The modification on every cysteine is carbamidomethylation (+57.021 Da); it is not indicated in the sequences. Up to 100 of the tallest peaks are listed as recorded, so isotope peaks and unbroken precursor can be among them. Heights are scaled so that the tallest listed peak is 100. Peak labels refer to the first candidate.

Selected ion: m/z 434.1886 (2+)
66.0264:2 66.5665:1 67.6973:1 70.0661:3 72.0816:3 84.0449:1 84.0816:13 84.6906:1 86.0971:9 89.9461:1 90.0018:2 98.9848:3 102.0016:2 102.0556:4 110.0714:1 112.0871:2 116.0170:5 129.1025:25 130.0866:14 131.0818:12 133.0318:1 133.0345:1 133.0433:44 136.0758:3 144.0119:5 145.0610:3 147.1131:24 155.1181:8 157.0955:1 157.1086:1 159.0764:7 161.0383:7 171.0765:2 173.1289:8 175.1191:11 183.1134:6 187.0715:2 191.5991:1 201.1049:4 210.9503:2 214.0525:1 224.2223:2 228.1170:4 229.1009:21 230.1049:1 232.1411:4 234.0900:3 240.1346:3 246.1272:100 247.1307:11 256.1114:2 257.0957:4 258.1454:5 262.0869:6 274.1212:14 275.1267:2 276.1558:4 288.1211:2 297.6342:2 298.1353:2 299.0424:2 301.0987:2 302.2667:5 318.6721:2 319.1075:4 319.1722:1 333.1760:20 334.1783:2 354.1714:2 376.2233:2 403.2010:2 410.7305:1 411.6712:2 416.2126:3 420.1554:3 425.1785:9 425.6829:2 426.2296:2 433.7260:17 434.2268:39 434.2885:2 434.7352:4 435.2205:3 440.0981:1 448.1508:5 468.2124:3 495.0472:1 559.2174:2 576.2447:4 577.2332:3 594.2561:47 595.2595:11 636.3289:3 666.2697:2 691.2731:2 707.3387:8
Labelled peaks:
| m/z | ion |
|---|---|
| 84.0449 | imm(E-H2O) |
| 84.0816 | imm(K-NH3) |
| 86.0971 | imm(L/I) |
| 102.0556 | imm(E) |
| 129.1025 | y1-H2O |
| 130.0866 | y1-NH3 |
| 131.0818 | internal-TG-CO |
| 133.0433 | a1 |
| 147.1131 | y1 |
| 159.0764 | internal-TG |
| 187.0715 | internal-GE |
| 234.0900 | internal-CT-CO |
| 246.1272 | a2 |
| 247.1307 | a2+i |
| 256.1114 | b2-H2O |
| 258.1454 | y2-H2O |
| 262.0869 | internal-CT |
| 274.1212 | b2 |
| 275.1267 | b2+i |
| 276.1558 | y2 |
| 288.1211 | internal-TGE |
| 297.6342 | y5^2 |
| 301.0987 | internal-CTG-H2O |
| 319.1075 | internal-CTG |
| 333.1760 | y3 |
| 334.1783 | y3+i |
| 354.1714 | y6^2 |
| 416.2126 | y4-H2O |
| 425.1785 | precursor-H2O^2 |
| 425.6829 | precursor-H2O^2+i |
| 448.1508 | internal-CTGE |
| 576.2447 | y5-H2O |
| 577.2332 | y5-NH3 |
| 594.2561 | y5 |
| 595.2595 | y5+i |
| 707.3387 | y6 |
First choice: CLCTGEK, probability 98%
Mods: only the fixed ones
Molecular formula: C33H58N10O13S2
Monoisotopic mass: 866.3626 Da
Precursor error: +0.0 ppm
Share of listed intensity explained: 65%
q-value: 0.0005
Observed mass: 866.363 Da
Order not shown by the fragments: C3-T4

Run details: In terms of species, the sample is from Ectocarpus siliculosus. Sample details: strain: Ec32; material: histones from isolated nuclei; extract: acid-extracted histones, SDS-PAGE gel band, protease digest. Enzyme: trypsin. Recorded with HCD fragmentation (instrument: Q Exactive HF-X).